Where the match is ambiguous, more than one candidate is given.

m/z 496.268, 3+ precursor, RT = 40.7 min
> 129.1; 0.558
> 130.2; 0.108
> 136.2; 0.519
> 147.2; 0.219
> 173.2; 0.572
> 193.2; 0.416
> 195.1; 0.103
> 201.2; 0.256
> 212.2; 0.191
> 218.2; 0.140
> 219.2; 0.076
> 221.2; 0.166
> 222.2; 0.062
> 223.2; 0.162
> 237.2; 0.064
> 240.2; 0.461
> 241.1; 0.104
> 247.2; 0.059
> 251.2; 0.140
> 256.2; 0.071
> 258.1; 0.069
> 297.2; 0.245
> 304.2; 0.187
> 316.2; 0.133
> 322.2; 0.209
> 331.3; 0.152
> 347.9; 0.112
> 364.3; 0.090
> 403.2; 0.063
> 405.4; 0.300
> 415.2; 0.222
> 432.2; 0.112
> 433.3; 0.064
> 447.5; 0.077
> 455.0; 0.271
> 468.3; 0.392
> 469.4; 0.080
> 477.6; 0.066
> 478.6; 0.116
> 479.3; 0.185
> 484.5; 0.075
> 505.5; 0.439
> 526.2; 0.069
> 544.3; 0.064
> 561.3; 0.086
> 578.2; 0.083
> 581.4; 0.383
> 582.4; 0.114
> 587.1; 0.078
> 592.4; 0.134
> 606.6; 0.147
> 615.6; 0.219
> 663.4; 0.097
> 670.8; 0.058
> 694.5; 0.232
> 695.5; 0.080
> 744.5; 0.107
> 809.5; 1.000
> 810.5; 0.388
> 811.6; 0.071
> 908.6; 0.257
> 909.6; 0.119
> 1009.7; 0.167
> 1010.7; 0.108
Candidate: EQGYTVDILHLAK
Posterior probability: 0.99
Competing matches: nothing close
Formula: C67H107N17O21; Bond coverage: 11 of 12; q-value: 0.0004; Species: Ruminiclostridium cellulolyticum; Neutral mass: 1485.782 Da; Order not shown by the fragments: E1-Q2
Fragment matches: y1 +K (147.2), y2 +A (218.2), y3 +L (331.3), y4 +H (468.3), y5 +L (581.4), y6 +I (694.5), y6++ (347.9), y7 +D (809.5), y7++ (405.4), y8 +V (908.6), y8++ (455.0), y9 +T (1009.7), y9++ (505.5), y10++ +Y (587.1), y11++ +G (615.6), b2 +EQ (258.1), y1-H2O (129.1), y2-NH3 (201.2), y11-H2O++ (606.6), b2-H2O (240.2), b3-H2O (297.2), b5-H2O (561.3), imm Y (136.2), y4 isotope (469.4), y5 isotope (582.4), y6 isotope (695.5), y7 isotope (810.5), y8 isotope (909.6), y9 isotope (1010.7)

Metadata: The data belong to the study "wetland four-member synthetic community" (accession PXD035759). Cell pellets lysed in SDS/DTT buffer at 60 °C, TCA/acetone precipitation, filter-aided sample preparation with Trypsin/LysC digestion; 2D-LC-MS/MS, label-free, on an Orbitrap instrument. Sample conditions: organism: Ruminiclostridium cellulolyticum + Desulfovibrio vulgaris + Methanospirillum hungatei + Methanosaeta concilii; strain: H10 + Hildenborough + JF-1 + GP6; material: cells (quad-culture cell pellet); medium: modified VM medium with 10 g/L cellulose. Peptides were generated by digestion with trypsin. Acquisition: HCD on LTQ Orbitrap Elite. Fragment tolerance: 0.5 m/z.